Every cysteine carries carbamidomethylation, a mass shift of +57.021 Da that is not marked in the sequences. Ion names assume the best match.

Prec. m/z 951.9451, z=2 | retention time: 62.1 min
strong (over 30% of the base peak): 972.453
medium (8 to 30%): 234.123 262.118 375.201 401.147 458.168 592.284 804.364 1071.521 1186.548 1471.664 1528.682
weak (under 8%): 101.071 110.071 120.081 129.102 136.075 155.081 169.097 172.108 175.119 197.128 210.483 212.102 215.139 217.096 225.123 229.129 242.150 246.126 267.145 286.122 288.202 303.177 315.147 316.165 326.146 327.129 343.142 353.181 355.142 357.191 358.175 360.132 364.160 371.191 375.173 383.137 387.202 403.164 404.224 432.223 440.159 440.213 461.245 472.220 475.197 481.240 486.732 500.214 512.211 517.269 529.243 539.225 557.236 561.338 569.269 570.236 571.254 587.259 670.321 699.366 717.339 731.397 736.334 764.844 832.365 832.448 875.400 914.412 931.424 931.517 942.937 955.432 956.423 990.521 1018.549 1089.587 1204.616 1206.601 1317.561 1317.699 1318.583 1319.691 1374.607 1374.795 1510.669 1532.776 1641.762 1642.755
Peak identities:
imm F	120.08
internal GP	155.08
internal PA	169.10
y1	175.12
internal VP	197.13
internal GPG	212.10
y2-NH3	229.13
a2	234.12
b2	262.12
internal PGM	286.12
y3	303.18
internal GPGM	343.14
b3-H2O	357.19
b3-NH3	358.18
b3	375.20
y4-NH3	387.20
internal PGMD	401.15
internal GMDV	403.16
y4	404.22
b4	432.22
y5	461.25
y10 2+	486.73
internal PGMDV	500.21
internal PAPDM	512.21
b6-NH3	569.27
y6	592.28
b7	717.34
y15 2+	736.33
y16 2+	764.84
y8	804.36
b8	832.37
y9	875.40
b9-NH3	914.41
b9	931.42
prec-H2O 2+	942.94
y10-NH3	955.43
y10	972.45
y11	1071.52
y12	1186.55
y14	1374.61
y15	1471.66
y16-H2O	1510.67
y16	1528.68
y17	1641.76
y17 isotope	1642.76
Top hit: NFIGPGMDVPAPDMGTGAR
Estimated probability: 99%
Close rivals: none close
Modifications: none; Molecular formula: C81H127N23O26S2; Matched intensity: 73%; Bonds covered: 14 of 18; Observed mass: 1901.876 Da; Order not fixed by the main ion series: N1-F2, G6-M7, P12-D13, G17-A18
Probably co-isolated: ELQSQLDASVTTINDLR/2 at m/z 951.99, with y2 288.20, b3 371.19, y4 517.27, b6 699.37, y6 731.40, y7 832.45, y8 931.52, y9 1018.55, y10 1089.59, y11 1204.62, y12 1317.70, y14 1532.78

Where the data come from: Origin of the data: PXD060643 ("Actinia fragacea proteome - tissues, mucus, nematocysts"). The analysed material came from Actinia fragacea. The sample: material: nematocysts; extract: SDT buffer protein extract, trypsin digest. The digesting enzyme was trypsin. The experiment used Q Exactive HF as its mass spectrometer.